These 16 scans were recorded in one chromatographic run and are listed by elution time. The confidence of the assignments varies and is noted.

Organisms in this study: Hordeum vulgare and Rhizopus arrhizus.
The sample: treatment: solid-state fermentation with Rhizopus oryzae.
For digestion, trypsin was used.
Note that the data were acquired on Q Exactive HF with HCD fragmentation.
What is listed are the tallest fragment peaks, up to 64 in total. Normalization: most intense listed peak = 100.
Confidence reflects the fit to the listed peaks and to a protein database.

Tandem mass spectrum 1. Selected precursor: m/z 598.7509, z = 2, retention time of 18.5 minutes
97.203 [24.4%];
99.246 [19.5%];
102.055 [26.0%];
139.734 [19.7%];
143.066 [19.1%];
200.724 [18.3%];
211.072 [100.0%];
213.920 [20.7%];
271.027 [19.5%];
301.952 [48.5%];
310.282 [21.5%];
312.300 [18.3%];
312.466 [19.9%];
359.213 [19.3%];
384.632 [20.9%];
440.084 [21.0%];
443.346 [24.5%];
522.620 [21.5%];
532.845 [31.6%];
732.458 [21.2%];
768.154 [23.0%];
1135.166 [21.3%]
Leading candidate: no confident match

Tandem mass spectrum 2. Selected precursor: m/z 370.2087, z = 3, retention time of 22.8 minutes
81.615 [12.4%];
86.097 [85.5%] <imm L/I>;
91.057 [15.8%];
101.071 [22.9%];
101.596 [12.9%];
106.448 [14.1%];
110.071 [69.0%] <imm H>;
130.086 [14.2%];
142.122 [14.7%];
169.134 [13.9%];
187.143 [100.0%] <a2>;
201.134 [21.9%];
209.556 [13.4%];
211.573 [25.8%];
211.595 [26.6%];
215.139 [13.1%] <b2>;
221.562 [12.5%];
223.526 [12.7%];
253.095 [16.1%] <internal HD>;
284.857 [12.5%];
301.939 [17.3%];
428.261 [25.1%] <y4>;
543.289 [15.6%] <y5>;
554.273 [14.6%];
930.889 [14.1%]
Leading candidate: TITLHDVPGR - high

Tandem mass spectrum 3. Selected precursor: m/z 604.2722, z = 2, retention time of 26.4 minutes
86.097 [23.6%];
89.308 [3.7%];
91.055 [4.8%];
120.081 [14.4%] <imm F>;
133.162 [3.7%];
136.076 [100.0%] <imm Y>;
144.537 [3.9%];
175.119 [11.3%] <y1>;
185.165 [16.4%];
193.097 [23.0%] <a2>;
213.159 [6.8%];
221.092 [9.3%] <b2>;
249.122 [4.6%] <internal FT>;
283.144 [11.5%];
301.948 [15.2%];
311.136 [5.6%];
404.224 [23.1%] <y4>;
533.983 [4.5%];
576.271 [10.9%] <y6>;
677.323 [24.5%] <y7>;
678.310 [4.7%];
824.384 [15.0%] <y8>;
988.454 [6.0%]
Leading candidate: GYYFTGDGATR - very high

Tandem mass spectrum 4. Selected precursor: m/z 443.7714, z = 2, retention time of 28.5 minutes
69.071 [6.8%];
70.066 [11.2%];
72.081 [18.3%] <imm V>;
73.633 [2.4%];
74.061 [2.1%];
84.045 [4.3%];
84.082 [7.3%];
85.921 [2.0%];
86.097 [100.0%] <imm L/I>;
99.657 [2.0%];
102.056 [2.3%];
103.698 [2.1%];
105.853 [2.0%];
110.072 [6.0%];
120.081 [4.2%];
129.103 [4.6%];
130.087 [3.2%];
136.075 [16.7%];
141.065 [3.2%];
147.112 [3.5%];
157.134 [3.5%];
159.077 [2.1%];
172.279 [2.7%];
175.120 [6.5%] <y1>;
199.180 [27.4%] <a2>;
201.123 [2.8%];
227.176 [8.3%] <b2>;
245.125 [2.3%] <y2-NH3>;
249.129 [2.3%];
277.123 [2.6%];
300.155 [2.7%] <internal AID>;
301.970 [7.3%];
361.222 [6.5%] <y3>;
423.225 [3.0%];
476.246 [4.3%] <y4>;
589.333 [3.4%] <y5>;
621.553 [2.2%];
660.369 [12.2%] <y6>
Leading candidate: IIAIDVSR - high

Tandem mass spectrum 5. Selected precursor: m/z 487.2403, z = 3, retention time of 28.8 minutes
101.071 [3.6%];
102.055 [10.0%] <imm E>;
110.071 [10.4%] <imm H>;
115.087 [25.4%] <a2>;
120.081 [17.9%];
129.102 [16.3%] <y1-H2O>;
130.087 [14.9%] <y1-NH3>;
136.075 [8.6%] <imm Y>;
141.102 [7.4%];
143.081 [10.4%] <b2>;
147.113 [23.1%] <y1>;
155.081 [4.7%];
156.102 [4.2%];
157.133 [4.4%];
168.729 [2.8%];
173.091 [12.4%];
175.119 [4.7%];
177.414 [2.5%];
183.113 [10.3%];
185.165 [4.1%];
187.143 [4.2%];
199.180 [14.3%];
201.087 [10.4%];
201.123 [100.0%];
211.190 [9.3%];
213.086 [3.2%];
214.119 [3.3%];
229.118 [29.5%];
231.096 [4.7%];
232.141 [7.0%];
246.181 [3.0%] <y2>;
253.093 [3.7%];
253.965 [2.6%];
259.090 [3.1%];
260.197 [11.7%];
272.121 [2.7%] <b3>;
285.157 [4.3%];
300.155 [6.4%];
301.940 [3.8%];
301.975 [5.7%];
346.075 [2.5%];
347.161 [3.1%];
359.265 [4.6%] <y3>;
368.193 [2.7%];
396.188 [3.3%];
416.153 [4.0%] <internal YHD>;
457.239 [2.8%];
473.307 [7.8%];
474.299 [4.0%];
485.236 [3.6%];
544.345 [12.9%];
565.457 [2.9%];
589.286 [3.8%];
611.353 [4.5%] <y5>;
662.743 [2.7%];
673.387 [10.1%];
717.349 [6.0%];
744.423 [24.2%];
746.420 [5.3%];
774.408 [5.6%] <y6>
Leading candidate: AAEEADVYHDLVK - very high

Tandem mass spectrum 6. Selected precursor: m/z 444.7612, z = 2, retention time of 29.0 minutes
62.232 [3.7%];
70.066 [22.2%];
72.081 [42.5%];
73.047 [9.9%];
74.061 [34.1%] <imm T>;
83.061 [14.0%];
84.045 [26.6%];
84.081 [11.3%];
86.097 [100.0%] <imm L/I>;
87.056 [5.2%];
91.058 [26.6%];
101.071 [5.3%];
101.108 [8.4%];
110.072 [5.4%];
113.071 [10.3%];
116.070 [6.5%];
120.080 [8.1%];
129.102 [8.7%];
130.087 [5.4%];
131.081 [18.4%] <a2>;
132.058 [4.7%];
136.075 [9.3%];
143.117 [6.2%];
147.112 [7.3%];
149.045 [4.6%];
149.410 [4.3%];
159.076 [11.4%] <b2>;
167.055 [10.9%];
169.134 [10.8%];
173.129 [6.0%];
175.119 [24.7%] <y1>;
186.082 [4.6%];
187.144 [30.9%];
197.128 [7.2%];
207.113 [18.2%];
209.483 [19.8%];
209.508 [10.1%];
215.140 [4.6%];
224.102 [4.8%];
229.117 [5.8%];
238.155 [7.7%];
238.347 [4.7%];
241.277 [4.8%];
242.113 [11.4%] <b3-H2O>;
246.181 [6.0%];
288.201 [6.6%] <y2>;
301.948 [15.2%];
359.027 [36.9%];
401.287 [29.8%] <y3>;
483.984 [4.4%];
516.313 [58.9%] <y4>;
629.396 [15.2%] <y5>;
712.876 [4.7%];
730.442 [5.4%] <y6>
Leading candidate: ASTIDLIR - very high

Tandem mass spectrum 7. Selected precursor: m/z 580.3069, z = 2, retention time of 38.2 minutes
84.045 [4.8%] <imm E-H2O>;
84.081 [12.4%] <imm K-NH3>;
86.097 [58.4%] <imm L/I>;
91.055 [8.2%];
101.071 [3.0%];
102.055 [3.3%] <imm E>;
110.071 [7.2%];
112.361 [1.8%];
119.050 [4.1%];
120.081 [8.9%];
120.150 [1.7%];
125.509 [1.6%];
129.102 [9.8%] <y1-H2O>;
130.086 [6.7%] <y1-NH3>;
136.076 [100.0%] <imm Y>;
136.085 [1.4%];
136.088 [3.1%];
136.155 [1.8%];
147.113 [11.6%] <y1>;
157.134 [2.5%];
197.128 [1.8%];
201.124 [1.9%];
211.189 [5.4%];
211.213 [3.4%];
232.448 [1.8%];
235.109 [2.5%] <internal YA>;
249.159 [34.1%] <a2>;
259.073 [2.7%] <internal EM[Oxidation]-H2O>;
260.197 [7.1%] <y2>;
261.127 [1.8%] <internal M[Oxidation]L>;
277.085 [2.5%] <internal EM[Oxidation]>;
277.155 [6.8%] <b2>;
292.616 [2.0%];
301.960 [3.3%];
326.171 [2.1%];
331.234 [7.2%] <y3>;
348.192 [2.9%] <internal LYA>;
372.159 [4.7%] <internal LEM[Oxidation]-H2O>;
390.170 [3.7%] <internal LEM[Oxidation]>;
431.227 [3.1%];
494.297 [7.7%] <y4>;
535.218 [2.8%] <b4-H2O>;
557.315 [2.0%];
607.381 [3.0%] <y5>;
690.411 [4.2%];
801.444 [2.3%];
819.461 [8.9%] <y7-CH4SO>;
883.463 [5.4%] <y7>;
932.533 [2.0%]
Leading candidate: YLEM[Oxidation]LYALK - very high

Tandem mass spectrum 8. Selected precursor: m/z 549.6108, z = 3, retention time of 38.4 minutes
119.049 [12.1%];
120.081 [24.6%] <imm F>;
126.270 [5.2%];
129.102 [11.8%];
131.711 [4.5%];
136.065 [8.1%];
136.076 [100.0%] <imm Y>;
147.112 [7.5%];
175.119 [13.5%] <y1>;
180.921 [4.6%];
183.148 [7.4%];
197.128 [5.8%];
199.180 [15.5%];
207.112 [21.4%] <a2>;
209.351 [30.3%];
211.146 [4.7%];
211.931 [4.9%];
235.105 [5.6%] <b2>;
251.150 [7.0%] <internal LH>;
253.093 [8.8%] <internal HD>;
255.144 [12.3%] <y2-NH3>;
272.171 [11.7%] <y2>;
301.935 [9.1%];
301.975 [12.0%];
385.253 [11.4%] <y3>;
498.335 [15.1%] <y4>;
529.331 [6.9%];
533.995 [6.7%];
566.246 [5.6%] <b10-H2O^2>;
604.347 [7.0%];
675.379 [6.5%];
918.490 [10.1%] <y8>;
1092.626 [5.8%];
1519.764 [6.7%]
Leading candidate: YAELHDFGSEILPR - high

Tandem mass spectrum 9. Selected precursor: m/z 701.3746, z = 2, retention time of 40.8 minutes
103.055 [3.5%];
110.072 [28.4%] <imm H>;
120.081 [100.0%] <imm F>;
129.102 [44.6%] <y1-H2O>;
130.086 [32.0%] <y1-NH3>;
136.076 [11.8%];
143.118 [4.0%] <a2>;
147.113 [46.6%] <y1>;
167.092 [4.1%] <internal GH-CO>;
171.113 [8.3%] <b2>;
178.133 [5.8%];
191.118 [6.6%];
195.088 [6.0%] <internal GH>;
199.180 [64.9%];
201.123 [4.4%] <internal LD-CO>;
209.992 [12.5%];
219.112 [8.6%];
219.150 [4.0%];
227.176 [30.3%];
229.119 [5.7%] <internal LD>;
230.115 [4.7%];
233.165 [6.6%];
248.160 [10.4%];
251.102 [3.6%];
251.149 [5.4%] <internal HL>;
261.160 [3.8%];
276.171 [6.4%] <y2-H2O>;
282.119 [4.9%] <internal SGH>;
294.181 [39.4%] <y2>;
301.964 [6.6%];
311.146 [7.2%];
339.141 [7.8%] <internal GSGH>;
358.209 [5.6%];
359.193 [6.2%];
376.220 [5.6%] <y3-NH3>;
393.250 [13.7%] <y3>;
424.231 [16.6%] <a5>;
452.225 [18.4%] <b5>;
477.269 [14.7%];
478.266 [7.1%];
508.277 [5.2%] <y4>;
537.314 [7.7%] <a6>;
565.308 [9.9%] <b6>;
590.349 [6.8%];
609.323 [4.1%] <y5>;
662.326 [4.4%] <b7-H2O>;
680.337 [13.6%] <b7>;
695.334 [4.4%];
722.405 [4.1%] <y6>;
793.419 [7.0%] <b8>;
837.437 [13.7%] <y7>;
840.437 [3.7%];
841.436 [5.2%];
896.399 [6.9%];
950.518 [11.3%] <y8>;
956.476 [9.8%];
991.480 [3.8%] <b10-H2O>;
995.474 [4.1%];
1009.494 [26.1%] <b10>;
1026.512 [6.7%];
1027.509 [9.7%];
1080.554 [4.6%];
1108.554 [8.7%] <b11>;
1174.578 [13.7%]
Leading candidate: IGSGHLDLTDVFK - very high

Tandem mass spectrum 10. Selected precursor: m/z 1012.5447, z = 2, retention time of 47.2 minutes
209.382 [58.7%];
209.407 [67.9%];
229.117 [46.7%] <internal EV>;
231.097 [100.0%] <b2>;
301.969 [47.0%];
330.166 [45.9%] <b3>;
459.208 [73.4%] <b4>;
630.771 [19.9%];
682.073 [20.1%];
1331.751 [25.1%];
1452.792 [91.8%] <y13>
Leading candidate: TEVEIPEELSPLQTTLPK - low

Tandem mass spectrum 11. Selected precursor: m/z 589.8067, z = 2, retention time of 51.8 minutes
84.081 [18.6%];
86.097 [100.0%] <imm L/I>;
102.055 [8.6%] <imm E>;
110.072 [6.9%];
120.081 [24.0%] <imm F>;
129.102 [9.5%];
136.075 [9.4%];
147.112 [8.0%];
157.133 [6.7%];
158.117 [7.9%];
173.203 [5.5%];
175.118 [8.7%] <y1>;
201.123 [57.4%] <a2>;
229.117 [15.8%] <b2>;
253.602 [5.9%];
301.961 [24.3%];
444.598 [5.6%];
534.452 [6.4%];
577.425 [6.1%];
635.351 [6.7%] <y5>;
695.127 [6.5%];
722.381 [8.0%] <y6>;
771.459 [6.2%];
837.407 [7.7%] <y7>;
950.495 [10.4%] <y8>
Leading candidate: DILDSLEFAR - very high

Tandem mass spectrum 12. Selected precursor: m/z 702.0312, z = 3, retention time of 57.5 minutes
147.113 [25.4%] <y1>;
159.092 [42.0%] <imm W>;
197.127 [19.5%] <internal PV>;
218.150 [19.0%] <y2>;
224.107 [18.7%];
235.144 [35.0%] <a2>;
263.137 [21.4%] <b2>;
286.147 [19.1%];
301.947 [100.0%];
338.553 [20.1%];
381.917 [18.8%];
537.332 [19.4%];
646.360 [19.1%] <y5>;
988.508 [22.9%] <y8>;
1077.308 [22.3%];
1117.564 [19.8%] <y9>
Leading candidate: VYTPVPSGSVEGWVWELAK - high

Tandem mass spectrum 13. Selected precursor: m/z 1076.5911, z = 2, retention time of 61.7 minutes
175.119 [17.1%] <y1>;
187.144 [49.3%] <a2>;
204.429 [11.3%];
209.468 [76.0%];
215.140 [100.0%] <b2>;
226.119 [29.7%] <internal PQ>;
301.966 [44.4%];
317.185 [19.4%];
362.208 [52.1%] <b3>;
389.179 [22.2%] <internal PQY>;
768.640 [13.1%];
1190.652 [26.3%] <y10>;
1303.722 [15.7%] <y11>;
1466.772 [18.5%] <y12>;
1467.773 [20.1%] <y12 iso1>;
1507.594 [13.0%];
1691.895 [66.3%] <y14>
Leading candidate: TLFVPQYIDSNIVLFVQR - high

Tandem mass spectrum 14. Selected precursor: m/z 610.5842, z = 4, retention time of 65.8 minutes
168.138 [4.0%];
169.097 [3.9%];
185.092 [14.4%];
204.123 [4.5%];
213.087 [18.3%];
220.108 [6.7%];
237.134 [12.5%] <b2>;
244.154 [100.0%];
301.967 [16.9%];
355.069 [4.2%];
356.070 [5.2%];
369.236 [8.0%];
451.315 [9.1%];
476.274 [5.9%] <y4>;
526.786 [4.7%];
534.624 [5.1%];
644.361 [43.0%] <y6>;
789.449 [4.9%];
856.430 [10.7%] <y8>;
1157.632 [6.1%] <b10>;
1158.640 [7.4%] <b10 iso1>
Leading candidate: VHDTIHLLLDLLEAPDPASLEK - low

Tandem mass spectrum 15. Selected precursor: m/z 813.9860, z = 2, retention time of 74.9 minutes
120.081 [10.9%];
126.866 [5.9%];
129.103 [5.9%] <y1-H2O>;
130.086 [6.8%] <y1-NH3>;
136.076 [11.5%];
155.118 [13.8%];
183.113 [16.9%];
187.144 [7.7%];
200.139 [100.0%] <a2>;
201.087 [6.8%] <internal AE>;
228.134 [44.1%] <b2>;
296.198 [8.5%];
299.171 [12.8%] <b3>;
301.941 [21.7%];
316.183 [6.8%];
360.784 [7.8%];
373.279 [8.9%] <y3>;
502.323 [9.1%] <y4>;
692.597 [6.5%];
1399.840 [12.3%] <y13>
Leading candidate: NIAETGLSLLLEILK - high

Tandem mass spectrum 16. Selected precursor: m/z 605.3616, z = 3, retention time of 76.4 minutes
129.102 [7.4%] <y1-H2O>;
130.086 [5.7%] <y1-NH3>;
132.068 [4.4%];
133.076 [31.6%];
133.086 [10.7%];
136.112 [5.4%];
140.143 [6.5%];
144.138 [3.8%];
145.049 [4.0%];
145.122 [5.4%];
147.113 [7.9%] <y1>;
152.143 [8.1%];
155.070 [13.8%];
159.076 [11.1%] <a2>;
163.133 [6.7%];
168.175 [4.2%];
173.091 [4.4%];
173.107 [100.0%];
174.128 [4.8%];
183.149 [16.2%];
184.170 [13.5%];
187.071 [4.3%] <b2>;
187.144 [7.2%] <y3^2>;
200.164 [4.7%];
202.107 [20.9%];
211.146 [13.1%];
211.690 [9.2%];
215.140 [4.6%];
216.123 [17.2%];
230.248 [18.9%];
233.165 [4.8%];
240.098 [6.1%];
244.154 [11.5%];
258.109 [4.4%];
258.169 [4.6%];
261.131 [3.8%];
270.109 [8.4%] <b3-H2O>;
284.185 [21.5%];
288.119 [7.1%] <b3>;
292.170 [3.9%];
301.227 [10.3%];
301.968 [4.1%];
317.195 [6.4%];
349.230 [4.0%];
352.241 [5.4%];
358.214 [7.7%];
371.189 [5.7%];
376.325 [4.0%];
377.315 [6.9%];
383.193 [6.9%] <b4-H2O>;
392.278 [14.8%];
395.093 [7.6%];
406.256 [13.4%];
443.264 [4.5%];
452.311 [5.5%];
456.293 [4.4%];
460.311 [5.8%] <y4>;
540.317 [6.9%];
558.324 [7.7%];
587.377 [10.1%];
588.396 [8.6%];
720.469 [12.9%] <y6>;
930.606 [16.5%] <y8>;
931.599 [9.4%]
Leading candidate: DATIEQLLPIFLSLLK - high